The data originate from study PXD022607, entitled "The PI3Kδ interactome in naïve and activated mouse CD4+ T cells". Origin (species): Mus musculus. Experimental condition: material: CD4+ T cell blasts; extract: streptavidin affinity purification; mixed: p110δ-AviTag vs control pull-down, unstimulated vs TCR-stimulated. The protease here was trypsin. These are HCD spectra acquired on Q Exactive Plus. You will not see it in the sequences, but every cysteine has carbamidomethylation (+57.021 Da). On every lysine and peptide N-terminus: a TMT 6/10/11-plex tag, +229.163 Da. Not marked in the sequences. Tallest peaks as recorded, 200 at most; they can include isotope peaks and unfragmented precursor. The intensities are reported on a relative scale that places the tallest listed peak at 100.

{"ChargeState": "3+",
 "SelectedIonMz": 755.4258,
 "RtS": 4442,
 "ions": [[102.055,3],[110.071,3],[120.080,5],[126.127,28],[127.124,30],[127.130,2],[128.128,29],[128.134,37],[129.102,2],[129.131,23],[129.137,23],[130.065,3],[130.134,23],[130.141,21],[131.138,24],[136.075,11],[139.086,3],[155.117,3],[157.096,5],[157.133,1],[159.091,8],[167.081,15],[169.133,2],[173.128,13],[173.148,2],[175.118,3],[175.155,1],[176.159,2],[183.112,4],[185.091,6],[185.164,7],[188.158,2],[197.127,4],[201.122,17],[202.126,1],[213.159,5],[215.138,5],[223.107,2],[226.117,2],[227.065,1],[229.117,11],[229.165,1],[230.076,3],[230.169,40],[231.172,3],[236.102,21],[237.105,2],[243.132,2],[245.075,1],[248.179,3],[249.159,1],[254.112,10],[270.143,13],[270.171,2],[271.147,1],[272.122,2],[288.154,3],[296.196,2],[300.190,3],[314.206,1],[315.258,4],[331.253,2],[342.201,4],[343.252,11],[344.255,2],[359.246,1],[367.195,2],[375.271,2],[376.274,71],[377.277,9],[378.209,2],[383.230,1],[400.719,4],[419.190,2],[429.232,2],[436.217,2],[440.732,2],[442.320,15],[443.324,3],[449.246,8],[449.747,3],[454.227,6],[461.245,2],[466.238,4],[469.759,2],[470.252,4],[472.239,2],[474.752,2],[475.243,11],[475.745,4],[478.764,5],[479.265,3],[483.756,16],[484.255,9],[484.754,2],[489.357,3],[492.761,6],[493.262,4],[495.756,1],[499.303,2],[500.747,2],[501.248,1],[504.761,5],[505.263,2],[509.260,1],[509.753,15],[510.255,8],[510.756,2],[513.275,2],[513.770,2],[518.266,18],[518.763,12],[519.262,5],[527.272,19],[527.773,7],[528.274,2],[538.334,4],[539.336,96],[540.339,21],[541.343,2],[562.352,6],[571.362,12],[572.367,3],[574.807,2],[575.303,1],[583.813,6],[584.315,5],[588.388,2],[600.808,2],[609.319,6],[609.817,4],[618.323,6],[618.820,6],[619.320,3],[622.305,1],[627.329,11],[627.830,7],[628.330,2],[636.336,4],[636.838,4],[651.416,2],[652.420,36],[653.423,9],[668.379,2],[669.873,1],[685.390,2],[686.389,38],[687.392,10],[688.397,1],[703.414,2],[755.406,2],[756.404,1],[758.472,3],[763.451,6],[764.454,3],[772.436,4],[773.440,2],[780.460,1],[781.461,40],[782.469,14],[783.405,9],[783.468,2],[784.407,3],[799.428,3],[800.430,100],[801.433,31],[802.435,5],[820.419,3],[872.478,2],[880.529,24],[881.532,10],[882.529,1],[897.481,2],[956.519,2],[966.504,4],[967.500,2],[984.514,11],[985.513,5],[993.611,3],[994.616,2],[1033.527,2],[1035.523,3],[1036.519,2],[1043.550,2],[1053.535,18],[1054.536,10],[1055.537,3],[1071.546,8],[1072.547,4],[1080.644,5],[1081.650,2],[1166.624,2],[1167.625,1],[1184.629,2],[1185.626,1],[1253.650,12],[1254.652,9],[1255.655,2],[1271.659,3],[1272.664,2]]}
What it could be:
1. LVEDNPSSLSLVEIYK 0.99
Molecular formula: C97[13C]8H172N20[15N]2O32 | Precursor mass error: -7.1 ppm | Share of listed intensity explained: 74% | Bonds covered: 15 of 15 | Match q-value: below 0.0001 | Organism: Mus musculus | Measured neutral mass: 2263.256 Da
Marked peaks: 102.055 -> imm(E) | 126.127 -> tag reporter | 127.124 -> tag reporter | 127.130 -> tag reporter | 128.128 -> tag reporter | 128.134 -> tag reporter | 129.131 -> tag reporter | 129.137 -> tag reporter | 130.134 -> tag reporter | 130.141 -> tag reporter | 131.138 -> tag reporter | 136.075 -> imm(Y) | 157.096 -> int(PS-CO) | 167.081 -> int(PS-H2O) | 173.128 -> int(SL-CO) | 183.112 -> int(SL-H2O) | 185.091 -> int(PS) | 185.164 -> int(LV-CO) | 201.122 -> int(SL) | 202.126 -> int(SL) 13C | 213.159 -> int(LV) | 215.138 -> int(EI-CO) | 227.065 -> int(ED-H2O) | 229.117 -> int(VE) | 230.076 -> int(DN) | 230.169 -> whole tag | 231.172 -> whole tag 13C | 243.132 -> int(EI) | 245.075 -> int(ED) | 254.112 -> int(PSS-H2O) | 270.143 -> int(SSL-H2O) | 270.171 -> y2++ | 271.147 -> int(SSL-H2O) 13C | 272.122 -> int(PSS) | 288.154 -> int(SSL) | 296.196 -> int(LSL-H2O) | 300.190 -> int(SLV) | 314.206 -> int(LSL) | 315.258 -> a1 | 342.201 -> int(LVE) | 343.252 -> b1 | 344.255 -> b1 13C | 359.246 -> y1-NH3 | 376.274 -> y1 | 377.277 -> y1 13C | 429.232 -> int(SLVE) | 442.320 -> b2 | 443.324 -> b2 13C | 472.239 -> int(PSSLS) | 505.263 -> int(VEIY) | 539.336 -> y2 | 540.339 -> y2 13C | 541.343 -> y2 13C2 | 571.362 -> b3 | 572.367 -> b3 13C | 652.420 -> y3 | 653.423 -> y3 13C | 668.379 -> b4-H2O | 686.389 -> b4 | 687.392 -> b4 13C | 688.397 -> b4 13C2 | 763.451 -> y4-H2O | 764.454 -> y4-H2O 13C | 772.436 -> a5 | 773.440 -> a5 13C | 781.461 -> y4 | 782.469 -> y4 13C | 783.405 -> b5-NH3 | 783.468 -> y4 13C2 | 784.407 -> b5-NH3 13C | 800.430 -> b5 | 801.433 -> b5 13C | 802.435 -> b5 13C2 | 880.529 -> y5 | 881.532 -> y5 13C | 882.529 -> y5 13C2 | 897.481 -> b6 | 956.519 -> a7 | 966.504 -> b7-H2O | 967.500 -> b7-H2O 13C | 984.514 -> b7 | 985.513 -> b7 13C | 993.611 -> y6 | 994.616 -> y6 13C | 1043.550 -> a8 | 1053.535 -> b8-H2O | 1054.536 -> b8-H2O 13C | 1055.537 -> b8-H2O 13C2 | 1071.546 -> b8 | 1072.547 -> b8 13C | 1080.644 -> y7 | 1081.650 -> y7 13C | 1166.624 -> b9-H2O | 1167.625 -> b9-H2O 13C | 1184.629 -> b9 | 1185.626 -> b9 13C | 1253.650 -> b10-H2O | 1254.652 -> b10-H2O 13C | 1255.655 -> b10-H2O 13C2 | 1271.659 -> b10 | 1272.664 -> b10 13C